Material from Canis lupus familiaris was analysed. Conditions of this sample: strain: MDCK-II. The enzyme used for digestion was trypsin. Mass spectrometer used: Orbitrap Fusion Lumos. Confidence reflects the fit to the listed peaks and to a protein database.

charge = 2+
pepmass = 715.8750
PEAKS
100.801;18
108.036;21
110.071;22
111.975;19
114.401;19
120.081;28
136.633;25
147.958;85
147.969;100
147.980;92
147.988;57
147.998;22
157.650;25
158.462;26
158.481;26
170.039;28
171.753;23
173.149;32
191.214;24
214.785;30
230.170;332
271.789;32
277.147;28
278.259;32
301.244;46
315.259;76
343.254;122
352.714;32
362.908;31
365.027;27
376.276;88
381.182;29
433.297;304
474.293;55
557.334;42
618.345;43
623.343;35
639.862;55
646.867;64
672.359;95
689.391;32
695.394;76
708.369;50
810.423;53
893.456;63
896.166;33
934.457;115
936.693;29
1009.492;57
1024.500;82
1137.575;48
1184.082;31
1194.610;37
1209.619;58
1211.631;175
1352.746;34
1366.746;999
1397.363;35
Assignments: y1 = 376.28; y2 = 433.30; y4 = 695.39; y5 = 810.42; b1 = 343.25; b2 = 474.29; y6-64 = 893.46; y7-64 = 1024.50; b3-64 = 557.33; b4-64 = 672.36; b6-64 = 934.46; a1 = 315.26; immonium F = 120.08; tag ion = 230.17
Proposed sequence: [+229.1629]-LMM[+15.9949]DFDGK[+229.1629]
Estimated probability: 0.98
Close rivals: none
Chemical formula: C57[13C]8H105N11[15N]2O18S2 | Calculated monoisotopic mass: 1429.7351 Da | Precursor mass error: +0.2 ppm | Explained intensity: 36% | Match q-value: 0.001 | Taxon: Canis lupus | Precursor neutral mass: 1429.735 Da | Order not shown by the fragments: F5-D6